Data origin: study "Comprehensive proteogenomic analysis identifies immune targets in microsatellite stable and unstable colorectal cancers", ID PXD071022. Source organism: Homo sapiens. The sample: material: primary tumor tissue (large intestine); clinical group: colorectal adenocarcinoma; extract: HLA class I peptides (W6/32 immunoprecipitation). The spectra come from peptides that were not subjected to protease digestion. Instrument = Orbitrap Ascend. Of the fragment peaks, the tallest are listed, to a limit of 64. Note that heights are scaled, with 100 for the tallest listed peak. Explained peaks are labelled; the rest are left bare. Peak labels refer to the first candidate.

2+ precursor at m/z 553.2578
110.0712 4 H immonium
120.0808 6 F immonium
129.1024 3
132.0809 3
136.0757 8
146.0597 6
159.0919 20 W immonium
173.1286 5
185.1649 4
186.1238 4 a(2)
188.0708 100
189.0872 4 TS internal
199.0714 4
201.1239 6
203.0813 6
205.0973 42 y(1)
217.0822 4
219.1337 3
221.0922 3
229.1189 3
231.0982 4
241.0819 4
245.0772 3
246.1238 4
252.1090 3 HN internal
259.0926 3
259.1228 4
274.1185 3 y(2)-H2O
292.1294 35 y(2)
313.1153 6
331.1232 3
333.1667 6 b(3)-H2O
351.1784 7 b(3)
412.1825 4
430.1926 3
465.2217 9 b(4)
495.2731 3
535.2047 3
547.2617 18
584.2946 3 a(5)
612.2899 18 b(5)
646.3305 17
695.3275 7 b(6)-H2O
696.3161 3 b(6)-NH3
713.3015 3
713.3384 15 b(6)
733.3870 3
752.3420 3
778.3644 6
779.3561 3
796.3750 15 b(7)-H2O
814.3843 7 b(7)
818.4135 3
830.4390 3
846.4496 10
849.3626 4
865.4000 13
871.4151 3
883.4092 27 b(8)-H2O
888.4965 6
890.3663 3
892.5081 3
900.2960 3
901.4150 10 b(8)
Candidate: NVHNFTTSW
How sure: 99%
Mods: none | Elemental formula: C50H68N14O15 | Theoretical neutral mass: 1104.4989 Da | Mass error: +2.0 ppm | Backbone bonds with an ion: 6 of 8 | Species: Homo sapiens | Neutral mass: 1104.501 Da | Order not fixed by the main ion series: N1-H3